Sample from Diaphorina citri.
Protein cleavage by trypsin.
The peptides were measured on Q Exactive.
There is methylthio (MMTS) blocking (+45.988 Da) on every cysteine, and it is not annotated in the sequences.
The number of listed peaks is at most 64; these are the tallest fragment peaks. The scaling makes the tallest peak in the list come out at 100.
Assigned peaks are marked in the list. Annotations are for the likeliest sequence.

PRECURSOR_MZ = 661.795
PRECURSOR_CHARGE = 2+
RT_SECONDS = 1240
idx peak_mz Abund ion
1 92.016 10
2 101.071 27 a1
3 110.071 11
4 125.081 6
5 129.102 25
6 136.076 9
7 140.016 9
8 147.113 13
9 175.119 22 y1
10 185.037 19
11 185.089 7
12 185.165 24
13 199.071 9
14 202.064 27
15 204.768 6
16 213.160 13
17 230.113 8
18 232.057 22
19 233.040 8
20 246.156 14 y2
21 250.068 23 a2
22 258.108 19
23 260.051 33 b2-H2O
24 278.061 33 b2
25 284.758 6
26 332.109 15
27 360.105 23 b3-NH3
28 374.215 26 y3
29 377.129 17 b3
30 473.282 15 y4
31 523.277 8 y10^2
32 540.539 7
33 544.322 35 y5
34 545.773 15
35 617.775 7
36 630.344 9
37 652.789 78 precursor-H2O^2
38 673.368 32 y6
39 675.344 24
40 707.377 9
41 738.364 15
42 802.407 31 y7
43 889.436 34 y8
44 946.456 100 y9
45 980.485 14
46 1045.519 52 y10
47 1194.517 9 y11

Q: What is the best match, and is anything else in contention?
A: QCVGSEEAVQAR
Match probability: 0.99

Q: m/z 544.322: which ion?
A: For m/z 544.322, the assignment is y5: the last 5 residues (AVQAR), charge 1+.